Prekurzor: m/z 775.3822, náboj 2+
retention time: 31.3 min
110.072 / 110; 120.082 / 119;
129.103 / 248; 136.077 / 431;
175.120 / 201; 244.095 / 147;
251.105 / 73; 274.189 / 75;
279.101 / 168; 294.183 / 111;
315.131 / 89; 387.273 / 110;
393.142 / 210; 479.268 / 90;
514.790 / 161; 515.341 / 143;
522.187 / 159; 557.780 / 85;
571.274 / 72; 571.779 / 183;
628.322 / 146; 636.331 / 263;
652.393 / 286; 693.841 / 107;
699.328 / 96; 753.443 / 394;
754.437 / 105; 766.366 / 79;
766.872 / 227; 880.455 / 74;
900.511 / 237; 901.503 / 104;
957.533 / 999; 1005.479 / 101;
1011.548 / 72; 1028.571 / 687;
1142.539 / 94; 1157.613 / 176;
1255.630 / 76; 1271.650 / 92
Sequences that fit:
1. YDNEAGFTHQLVR - very high, 99%
PTMs: none; Mass error: +11.4 ppm; Intensity explained: 80%; Bonds covered: 12 of 12; Precursor neutral mass: 1548.750 Da; Order not fixed by the main ion series: none
Matched peaks:
175.120 → y1+ +R
274.189 → y2+ +V
387.273 → y3+ +L
515.341 → y4+ +Q
652.393 → y5+ +H
753.443 → y6+ +T
900.511 → y7+ +F
957.533 → y8+ +G
479.268 → y8++
1028.571 → y9+ +A
514.790 → y9++
1157.613 → y10+ +E
1271.650 → y11+ +N
636.331 → y11++
693.841 → y12++ +D
279.101 → b2+ +YD
393.142 → b3+ +N
522.187 → b4+ +E
1011.548 → y9-NH3+
251.105 → a2+
766.366 → parent-H2O++
766.872 → parent-NH3++
244.095 → NE internal
315.131 → NEA internal
110.072 → imm(H)
120.082 → imm(F)
136.077 → imm(Y)

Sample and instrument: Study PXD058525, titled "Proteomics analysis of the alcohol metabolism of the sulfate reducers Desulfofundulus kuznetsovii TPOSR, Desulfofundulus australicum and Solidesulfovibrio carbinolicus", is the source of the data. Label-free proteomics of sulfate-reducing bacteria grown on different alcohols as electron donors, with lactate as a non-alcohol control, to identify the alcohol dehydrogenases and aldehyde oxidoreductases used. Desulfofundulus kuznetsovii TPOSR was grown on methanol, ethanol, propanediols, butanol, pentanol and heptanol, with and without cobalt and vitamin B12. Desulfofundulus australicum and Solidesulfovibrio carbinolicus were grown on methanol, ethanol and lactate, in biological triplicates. Sample conditions: material: cells; genotype: wild type; treatment: electron donor: ethanol; dose: 20 mM; medium: sulfate basal medium with cobalt and vitamin B12; time: mid-exponential phase. Digestion was done with trypsin. The measurements used Orbitrap Exploris 480 as the mass spectrometer and HCD for fragmentation.